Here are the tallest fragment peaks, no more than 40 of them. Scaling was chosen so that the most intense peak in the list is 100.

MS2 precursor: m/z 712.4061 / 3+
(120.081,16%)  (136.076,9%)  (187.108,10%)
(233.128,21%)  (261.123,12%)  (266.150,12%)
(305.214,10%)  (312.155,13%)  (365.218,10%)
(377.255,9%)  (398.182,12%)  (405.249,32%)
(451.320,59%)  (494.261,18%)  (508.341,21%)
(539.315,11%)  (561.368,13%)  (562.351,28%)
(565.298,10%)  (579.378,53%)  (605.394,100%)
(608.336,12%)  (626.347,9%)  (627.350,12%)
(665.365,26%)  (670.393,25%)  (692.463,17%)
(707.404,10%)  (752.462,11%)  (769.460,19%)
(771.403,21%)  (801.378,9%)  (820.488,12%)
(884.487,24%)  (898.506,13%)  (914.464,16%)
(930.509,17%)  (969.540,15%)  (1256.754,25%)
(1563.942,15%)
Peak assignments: imm Y at 136.076; a2 at 187.108; internal PPA at 266.150; cleaved tag at 305.214; b3 at 312.155; internal PPAV at 365.218; internal PPPL at 405.249; y1 at 451.320; internal PPAVE at 494.261; y2-H2O at 561.368; y2-NH3 at 562.351; internal PPAVEA at 565.298; y2 at 579.378; internal PYPPPL at 665.365; y3 at 692.463; y9 at 1256.754; y12 at 1563.942
Possible peptides:
  DVPYPPPLPPAVEAIQK[TMTpro] (confidence 0.90)
Theoretical neutral mass: 2134.1999 Da
Error: -1.6 ppm
Bonds covered: 6 of 16
Observed mass: 2134.196 Da
Residues whose order the peaks leave open: D1-P3, Y4-P5, P6-L8, P9-A14

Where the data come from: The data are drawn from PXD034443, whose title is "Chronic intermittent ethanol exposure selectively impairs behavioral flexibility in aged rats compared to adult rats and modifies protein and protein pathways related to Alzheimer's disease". Sample species: Rattus norvegicus. Sample details: material: hippocampus; time: young adult (8 weeks old at start); tmt mix: ethanol gavage and water gavage rats; fraction: 21. The enzyme used for digestion was trypsin. The experiment used Q Exactive HF as its mass spectrometer.